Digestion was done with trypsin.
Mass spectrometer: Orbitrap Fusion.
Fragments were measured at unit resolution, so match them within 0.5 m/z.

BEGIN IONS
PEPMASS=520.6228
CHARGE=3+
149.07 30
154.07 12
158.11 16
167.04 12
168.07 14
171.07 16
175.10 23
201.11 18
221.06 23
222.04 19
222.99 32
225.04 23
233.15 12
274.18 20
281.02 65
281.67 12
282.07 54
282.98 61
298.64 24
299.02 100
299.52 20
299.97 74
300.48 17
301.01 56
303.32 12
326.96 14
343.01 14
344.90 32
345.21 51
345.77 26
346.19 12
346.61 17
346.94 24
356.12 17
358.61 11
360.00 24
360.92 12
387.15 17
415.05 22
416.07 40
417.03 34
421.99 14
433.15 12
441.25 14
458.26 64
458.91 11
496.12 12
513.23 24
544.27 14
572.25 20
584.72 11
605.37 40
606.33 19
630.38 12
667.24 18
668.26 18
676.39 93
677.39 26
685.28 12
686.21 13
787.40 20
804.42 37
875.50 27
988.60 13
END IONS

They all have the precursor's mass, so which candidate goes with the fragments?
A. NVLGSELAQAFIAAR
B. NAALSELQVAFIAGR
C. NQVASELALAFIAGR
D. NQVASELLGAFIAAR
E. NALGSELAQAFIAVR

E
Matched fragment ions of the b and y series: 2 for A, 4 for B, 4 for C, 1 for D and 14 for E.

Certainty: very strong
Marked peaks: y1 = 175.10 | y2 = 274.18 | y3 = 345.21 | y4 = 458.26 | y5 = 605.37 | y5^2+ = 303.32 | y6 = 676.39 | y7 = 804.42 | y8 = 875.50 | y9 = 988.60 | b3 = 299.02 | b4 = 356.12 | b6 = 572.25 | b7 = 685.28 | y4-17 = 441.25 | y7-17 = 787.40 | b2-18 = 168.07 | a6 = 544.27 | a2 or y1-17 = 158.11 | y5 M+1 = 606.33 | y6 M+1 = 677.39